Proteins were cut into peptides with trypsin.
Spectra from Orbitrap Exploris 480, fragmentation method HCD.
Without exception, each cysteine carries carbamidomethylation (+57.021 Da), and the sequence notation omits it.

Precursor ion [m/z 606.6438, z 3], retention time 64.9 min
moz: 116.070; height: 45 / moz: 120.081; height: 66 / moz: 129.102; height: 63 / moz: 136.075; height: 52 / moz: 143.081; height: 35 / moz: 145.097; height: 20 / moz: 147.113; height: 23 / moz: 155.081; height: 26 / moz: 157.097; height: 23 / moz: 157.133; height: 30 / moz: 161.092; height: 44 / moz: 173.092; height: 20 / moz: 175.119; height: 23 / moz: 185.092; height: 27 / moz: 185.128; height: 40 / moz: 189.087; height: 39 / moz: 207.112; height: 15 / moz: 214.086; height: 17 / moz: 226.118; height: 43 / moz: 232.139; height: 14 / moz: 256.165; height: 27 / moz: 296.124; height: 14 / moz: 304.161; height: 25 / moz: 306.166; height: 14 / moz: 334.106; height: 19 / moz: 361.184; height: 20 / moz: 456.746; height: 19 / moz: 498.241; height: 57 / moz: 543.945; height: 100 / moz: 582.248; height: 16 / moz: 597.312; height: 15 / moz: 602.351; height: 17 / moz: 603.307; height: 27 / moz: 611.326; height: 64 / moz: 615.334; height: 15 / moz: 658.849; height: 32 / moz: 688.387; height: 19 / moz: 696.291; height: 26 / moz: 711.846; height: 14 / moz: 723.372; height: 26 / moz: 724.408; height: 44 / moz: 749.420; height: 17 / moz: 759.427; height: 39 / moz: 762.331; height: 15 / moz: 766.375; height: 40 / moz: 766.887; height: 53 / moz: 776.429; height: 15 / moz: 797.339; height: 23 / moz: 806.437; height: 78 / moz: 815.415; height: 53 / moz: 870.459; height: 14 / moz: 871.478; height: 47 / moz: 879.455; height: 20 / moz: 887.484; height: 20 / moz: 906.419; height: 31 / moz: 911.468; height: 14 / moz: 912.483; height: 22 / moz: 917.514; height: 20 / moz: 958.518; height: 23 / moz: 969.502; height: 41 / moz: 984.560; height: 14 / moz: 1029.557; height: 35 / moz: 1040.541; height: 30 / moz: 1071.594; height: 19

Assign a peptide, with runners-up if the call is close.
STPSESGTSLFILHEGR, probability 90%

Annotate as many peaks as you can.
[(120.081, "imm F"), (161.092, "a2"), (175.119, "y1"), (189.087, "b2"), (232.139, "y2"), (306.166, "y5^2+"), (361.184, "y3"), (498.241, "y4"), (543.945, "y15^3+"), (611.326, "y5"), (615.334, "y11^2+"), (658.849, "y12^2+"), (723.372, "y13^2+"), (724.408, "y6"), (766.887, "y14^2+"), (815.415, "y15^2+"), (871.478, "y7"), (984.560, "y8"), (1071.594, "y9")]
Probable second peptide in the scan: LAAAQAAIEDLK/2 at m/z 607.34, with y1 147.113, b2 185.128, b3 256.165, y6 688.387, y7 759.427, y8 887.484, y9 958.518, y10 1029.557